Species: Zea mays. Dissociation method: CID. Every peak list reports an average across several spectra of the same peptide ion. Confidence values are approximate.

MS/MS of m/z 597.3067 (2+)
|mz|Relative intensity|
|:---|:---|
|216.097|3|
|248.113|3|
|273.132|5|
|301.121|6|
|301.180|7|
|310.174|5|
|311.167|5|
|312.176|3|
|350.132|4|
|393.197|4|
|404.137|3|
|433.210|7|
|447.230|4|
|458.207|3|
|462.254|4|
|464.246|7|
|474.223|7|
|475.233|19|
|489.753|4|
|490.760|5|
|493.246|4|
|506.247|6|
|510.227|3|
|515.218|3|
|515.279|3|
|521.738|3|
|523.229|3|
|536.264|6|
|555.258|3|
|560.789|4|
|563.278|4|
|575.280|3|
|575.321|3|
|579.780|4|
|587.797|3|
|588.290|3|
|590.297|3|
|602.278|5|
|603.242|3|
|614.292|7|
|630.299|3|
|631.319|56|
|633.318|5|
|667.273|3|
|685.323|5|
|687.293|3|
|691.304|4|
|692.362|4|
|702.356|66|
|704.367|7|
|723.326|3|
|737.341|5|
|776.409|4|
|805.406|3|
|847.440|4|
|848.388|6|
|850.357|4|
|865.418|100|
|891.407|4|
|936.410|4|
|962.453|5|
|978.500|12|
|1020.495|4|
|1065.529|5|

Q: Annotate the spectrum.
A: {"b3": 216.097, "internal-YH-CO": 273.132, "internal-YH": 301.121, "b4-H2O": 311.167, "y2": 312.176, "y7++": 433.210, "y3-NH3": 458.207, "b5-H2O": 474.223, "y3": 475.233, "y8++": 489.753, "b6": 563.278, "prec-H2O++": 588.290, "b7-H2O": 602.278, "y5-NH3": 614.292, "y5": 631.319, "y6-NH3": 685.323, "y6": 702.356, "y7-NH3": 848.388, "y7": 865.418, "y8": 978.500, "y9": 1065.529}

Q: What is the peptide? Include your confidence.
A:
1) GASIYAGVYHR [firm]

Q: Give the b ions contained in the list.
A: b3 and b6.

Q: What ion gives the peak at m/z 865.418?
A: At m/z 865.418: y7, corresponding to the last 7 residues (YAGVYHR), charge 1+.

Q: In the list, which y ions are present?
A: y2, y3, y5, y6, y7, y8 and y9.